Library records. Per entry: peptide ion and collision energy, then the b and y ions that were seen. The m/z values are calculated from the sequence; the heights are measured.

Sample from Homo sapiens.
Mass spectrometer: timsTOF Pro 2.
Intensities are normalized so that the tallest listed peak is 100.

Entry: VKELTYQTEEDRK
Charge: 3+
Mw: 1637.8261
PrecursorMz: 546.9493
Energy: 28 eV
mz_array: [228.171, 303.214, 357.213, 389.190, 418.241, 431.737, 453.220, 470.297, 482.261, 534.751, 547.283, 571.345, 585.275, 641.817, 676.326, 706.339, 734.408, 746.868, 770.386, 777.374, 862.467, 905.432, 963.515, 1068.496, 1092.557, 1169.543, 1282.627, 1336.627, 1411.670]
intensity_array: [14, 8, 22, 18, 22, 14, 14, 12, 18, 12, 2, 14, 14, 16, 42, 100, 30, 13, 31, 84, 2, 24, 11, 20, 4, 20, 2, 4, 9]
ion: ["b2", "y2", "b3", "y6(2+)", "y3", "b7(2+)", "y7(2+)", "b4", "b8(2+)", "y8(2+)", "y4", "b5", "y9(2+)", "y10(2+)", "y5", "y11(2+)", "b6", "b12(2+)", "y12(2+)", "y6", "b7", "y7", "b8", "y8", "b9", "y9", "y10", "b11", "y11"]

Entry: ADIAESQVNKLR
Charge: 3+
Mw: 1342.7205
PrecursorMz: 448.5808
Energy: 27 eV
mz_array: [300.155, 416.298, 422.754, 487.275, 522.793, 530.341, 629.409, 636.849, 757.468, 844.500, 973.543, 1044.580]
intensity_array: [29, 28, 54, 99, 39, 57, 61, 20, 21, 57, 39, 100]
ion: ["b3", "y3", "y7(2+)", "y8(2+)", "y9(2+)", "y4", "y5", "y11(2+)", "y6", "y7", "y8", "y9"]

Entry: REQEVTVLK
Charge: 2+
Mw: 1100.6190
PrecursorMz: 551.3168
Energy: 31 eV
mz_array: [260.197, 359.265, 414.210, 460.313, 543.252, 559.381, 642.321, 688.424, 743.368, 816.483, 842.437, 945.525, 955.521]
intensity_array: [70, 26, 29, 20, 31, 20, 24, 12, 100, 10, 40, 26, 42]
ion: ["y2", "y3", "b3", "y4", "b4", "y5", "b5", "y6", "b6", "y7", "b7", "y8", "b8"]

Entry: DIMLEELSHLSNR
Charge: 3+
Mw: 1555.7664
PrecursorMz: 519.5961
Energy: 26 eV
mz_array: [357.188, 360.159, 376.194, 473.243, 478.251, 489.278, 542.773, 599.315, 626.337, 664.835, 713.369, 826.453, 955.496, 1084.538, 1197.622]
intensity_array: [57, 25, 27, 46, 53, 36, 83, 100, 35, 77, 36, 29, 25, 27, 16]
ion: ["y6(2+)", "b3", "y3", "b4", "y8(2+)", "y4", "y9(2+)", "y10(2+)", "y5", "y11(2+)", "y6", "y7", "y8", "y9", "y10"]

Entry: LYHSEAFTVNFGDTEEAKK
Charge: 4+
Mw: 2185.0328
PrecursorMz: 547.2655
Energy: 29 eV
mz_array: [275.208, 346.245, 351.166, 410.706, 414.214, 439.217, 475.224, 475.287, 501.246, 512.751, 569.772, 604.330, 619.307, 630.288, 669.830, 701.325, 705.378, 741.338, 743.365, 820.405, 848.394, 877.426, 949.441, 1024.495, 1048.510, 1138.537, 1485.722]
intensity_array: [46, 30, 59, 63, 67, 64, 44, 83, 23, 70, 71, 55, 73, 35, 59, 77, 87, 51, 19, 100, 89, 66, 42, 95, 35, 22, 43]
ion: ["y2", "y3", "b6(2+)", "y7(2+)", "b3", "y8(2+)", "b8(2+)", "y4", "b4", "y9(2+)", "y10(2+)", "y5", "y11(2+)", "b5", "y12(2+)", "b6", "y6", "b13(2+)", "y13(2+)", "y7", "b7", "y8", "b8", "y9", "b9", "y10", "y13"]

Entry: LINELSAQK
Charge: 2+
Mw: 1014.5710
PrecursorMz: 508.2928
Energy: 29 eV
mz_array: [227.175, 275.171, 341.218, 346.208, 433.241, 470.261, 546.325, 583.345, 670.377, 675.367, 741.414, 789.410, 902.494]
intensity_array: [3, 2, 4, 5, 4, 4, 10, 1, 1, 20, 1, 100, 17]
ion: ["b2", "y2", "b3", "y3", "y4", "b4", "y5", "b5", "b6", "y6", "b7", "y7", "y8"]

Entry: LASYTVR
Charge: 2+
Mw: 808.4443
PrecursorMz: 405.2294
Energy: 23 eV
mz_array: [375.235, 435.224, 538.298, 625.330, 696.367]
intensity_array: [52, 18, 27, 27, 100]
ion: ["y3", "b4", "y4", "y5", "y6"]

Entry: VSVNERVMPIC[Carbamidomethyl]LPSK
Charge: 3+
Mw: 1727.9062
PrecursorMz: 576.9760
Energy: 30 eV
mz_array: [331.198, 343.185, 407.728, 444.282, 506.766, 529.262, 600.833, 604.312, 665.354, 685.363, 717.396, 722.376, 771.910, 784.431, 814.449, 815.426, 915.472, 945.490, 1044.558, 1125.609]
intensity_array: [33, 33, 24, 18, 22, 8, 13, 18, 12, 25, 20, 28, 46, 11, 35, 100, 6, 10, 7, 11]
ion: ["y3", "b6(2+)", "y7(2+)", "y4", "b9(2+)", "b5", "y10(2+)", "y5", "y11(2+)", "b6", "y6", "y12(2+)", "y13(2+)", "b7", "y7", "y14(2+)", "b8", "y8", "y9", "b10"]

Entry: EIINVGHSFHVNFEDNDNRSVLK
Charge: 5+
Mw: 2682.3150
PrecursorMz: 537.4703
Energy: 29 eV
mz_array: [470.261, 595.294, 716.441, 775.384, 831.468, 850.442, 945.511, 960.964, 997.510, 1060.538, 1189.581, 1450.692]
intensity_array: [25, 52, 65, 64, 28, 41, 33, 100, 25, 27, 9, 18]
ion: ["b4", "y10(2+)", "y6", "y13(2+)", "y7", "b8", "y8", "y16(2+)", "b9", "y9", "y10", "y12"]

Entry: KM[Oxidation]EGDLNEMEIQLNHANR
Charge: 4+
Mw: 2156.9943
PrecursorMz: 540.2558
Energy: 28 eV
mz_array: [249.133, 360.199, 362.696, 405.180, 426.725, 462.202, 467.203, 483.267, 497.258, 547.789, 577.229, 597.244, 611.301, 613.309, 677.830, 690.313, 724.385, 734.852, 791.394, 804.356, 831.379, 852.443, 933.398, 935.427, 965.528, 1064.439, 1094.570, 1193.481]
intensity_array: [29, 63, 48, 26, 31, 36, 52, 42, 41, 97, 100, 46, 68, 96, 31, 49, 84, 39, 18, 21, 25, 62, 34, 26, 17, 23, 11, 8]
ion: ["y4(2+)", "y3", "y6(2+)", "b3", "y7(2+)", "b4", "b8(2+)", "y8(2+)", "y4", "y9(2+)", "b5", "b10(2+)", "y5", "y10(2+)", "y11(2+)", "b6", "y6", "y12(2+)", "y13(2+)", "b7", "b14(2+)", "y7", "b8", "b16(2+)", "y8", "b9", "y9", "b10"]

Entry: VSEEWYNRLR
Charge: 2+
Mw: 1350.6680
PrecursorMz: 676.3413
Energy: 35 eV
mz_array: [288.203, 316.150, 445.193, 558.347, 631.272, 721.410, 794.336, 907.490, 1036.532, 1064.480, 1177.564]
intensity_array: [39, 27, 54, 91, 58, 55, 58, 35, 28, 91, 100]
ion: ["y2", "b3", "b4", "y4", "b5", "y5", "b6", "y6", "y7", "b8", "b9"]

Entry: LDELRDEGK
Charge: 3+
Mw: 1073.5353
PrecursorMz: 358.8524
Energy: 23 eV
mz_array: [204.134, 333.177, 358.161, 359.198, 423.719, 448.204, 481.233, 604.305, 717.389, 742.373, 846.432]
intensity_array: [18, 22, 14, 59, 28, 39, 100, 66, 56, 6, 22]
ion: ["y2", "y3", "b3", "y6(2+)", "y7(2+)", "y4", "y8(2+)", "y5", "y6", "b6", "y7"]

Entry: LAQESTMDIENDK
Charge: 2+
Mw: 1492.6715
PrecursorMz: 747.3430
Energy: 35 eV
mz_array: [262.140, 313.187, 376.183, 442.230, 505.225, 529.262, 618.309, 630.309, 733.336, 761.350, 864.377, 876.377, 965.424, 989.461, 1052.456, 1118.503, 1181.499, 1309.558, 1380.595]
intensity_array: [29, 15, 28, 40, 70, 34, 52, 23, 17, 20, 60, 27, 92, 23, 100, 28, 77, 13, 30]
ion: ["y2", "b3", "y3", "b4", "y4", "b5", "y5", "b6", "y6", "b7", "y7", "b8", "y8", "b9", "y9", "b10", "y10", "y11", "y12"]